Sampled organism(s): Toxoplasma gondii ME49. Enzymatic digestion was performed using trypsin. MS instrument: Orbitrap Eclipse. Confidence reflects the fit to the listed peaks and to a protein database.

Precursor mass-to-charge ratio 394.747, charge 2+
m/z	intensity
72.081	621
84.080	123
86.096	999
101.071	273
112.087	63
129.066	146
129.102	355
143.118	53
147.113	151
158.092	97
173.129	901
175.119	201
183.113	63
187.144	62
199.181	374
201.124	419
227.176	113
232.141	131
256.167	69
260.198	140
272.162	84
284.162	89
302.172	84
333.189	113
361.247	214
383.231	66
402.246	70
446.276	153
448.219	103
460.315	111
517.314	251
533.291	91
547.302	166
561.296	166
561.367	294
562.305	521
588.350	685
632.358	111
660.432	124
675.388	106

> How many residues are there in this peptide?
A total of 8 residues.

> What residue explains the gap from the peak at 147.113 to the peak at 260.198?
A difference of 113.085 is observed; it matches leucine or isoleucine (L/I), residue mass 113.084.

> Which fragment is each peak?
{"y1": 147.113, "y2": 260.198, "y3": 361.247, "y4": 460.315, "y5": 561.367, "y6": 660.432, "b2": 129.066, "y1-H2O": 129.102, "a2": 101.071, "internal AVT": 272.162, "internal TVT-H2O": 284.162, "internal TVT": 302.172, "imm. V": 72.081, "imm. K-NH3": 84.080, "imm. L/I": 86.096}

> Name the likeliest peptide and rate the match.
GAVTVTLK
Confidence: almost certain, 99%
Next best: none close

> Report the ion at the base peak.
You are looking at imm. L/I at m/z 86.096, which corresponds to the immonium ion of leucine or isoleucine.